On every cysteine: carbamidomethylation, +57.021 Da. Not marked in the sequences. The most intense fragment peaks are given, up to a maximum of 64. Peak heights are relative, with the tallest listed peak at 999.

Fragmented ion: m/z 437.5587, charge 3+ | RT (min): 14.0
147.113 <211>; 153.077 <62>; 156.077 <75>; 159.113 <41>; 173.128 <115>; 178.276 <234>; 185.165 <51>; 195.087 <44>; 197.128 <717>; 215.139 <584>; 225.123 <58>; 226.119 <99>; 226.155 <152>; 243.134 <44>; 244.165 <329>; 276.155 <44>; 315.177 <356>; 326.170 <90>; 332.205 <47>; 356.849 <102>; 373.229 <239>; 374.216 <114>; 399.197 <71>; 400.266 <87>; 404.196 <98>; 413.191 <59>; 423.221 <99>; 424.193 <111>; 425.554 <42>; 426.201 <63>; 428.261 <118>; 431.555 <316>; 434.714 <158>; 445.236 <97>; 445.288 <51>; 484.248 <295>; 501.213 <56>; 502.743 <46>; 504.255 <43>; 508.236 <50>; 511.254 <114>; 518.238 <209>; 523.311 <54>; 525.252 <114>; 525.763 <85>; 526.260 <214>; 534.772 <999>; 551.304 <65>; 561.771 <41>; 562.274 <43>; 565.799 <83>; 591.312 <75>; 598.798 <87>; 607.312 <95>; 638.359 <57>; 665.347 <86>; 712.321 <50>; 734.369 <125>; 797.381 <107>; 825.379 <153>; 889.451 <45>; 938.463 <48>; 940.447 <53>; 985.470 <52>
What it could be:
1) EITVRGHNCPK [99%]
Mods: only the fixed ones
Formula: C54H91N19O17S
Theoretical neutral mass: 1309.6561 Da
Precursor error: -1.4 ppm
Explained intensity: 52%
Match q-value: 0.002
Neutral mass: 1309.654 Da
Order taken from the database: G6-H7
Fragment assignments: y1 147.113, GH internal 195.087, a2 215.139, b2-H2O 225.123, y2-H2O 226.155, b2 243.134, y2 244.165, b3-H2O 326.170, y9^3+ 356.849, y3 404.196, y7-NH3^2+ 426.201, p-H2O^3+ 431.555, y7^2+ 434.714, b8-H2O^2+ 445.236, y8^2+ 484.248, y4-NH3 501.213, y4 518.238, b9-H2O^2+ 525.252, y9-H2O^2+ 525.763, y9-NH3^2+ 526.260, y9^2+ 534.772, y10^2+ 591.312, b6-H2O 638.359, y6 712.321

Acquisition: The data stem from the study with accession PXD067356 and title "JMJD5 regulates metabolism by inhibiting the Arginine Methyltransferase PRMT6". The study covers Homo sapiens and Mus musculus. Sample conditions: genotype: JMJD5 catalytically dead mutant. The enzyme used for digestion was trypsin. Data were collected with HCD fragmentation on Orbitrap Fusion Lumos.